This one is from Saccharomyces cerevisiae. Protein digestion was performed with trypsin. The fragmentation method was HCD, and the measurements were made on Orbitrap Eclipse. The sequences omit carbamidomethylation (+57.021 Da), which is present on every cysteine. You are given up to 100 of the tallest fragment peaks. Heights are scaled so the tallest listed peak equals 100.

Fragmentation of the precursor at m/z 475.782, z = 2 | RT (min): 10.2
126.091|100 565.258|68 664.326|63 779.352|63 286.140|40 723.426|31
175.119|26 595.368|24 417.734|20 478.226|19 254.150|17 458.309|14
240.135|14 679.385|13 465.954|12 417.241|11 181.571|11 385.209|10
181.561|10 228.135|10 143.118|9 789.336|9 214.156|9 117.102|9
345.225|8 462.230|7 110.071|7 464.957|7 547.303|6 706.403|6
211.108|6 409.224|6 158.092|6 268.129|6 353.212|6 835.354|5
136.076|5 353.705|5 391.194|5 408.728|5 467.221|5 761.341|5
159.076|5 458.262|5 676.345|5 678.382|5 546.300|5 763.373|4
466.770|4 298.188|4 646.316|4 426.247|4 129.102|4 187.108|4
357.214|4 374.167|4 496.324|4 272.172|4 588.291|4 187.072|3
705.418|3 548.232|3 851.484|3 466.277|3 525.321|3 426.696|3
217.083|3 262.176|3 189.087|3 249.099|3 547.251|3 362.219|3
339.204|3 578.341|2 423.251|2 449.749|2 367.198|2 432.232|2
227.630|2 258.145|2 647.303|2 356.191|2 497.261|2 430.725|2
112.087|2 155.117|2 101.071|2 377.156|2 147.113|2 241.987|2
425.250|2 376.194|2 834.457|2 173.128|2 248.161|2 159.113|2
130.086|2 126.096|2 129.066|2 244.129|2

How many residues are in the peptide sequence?
Peptide length = 7 residues.

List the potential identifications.
VQQHLK(+42.01)R
Certainty: almost certain, 99%
Close rivals: none

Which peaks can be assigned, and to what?
126.091 is imm. K(ac)-NH3, 723.426 is y(5), 175.119 is y(1), 595.368 is y(4), 417.734 is y(6)-NH3++, 458.309 is y(3), 228.135 is b(2), 143.118 is imm. K(ac), 345.225 is y(2), 110.071 is imm. H, 706.403 is y(5)-NH3, 211.108 is b(2)-NH3, 158.092 is y(1)-NH3, 353.705 is y(5)-NH3++, 298.188 is y(4)++, 426.247 is y(6)++, 851.484 is y(6), 362.219 is y(5)++, 578.341 is y(4)-NH3, 356.191 is b(3), 112.087 is imm. R-NH3, 101.071 is imm. Q, 834.457 is y(6)-NH3

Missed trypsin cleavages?
Count: 0.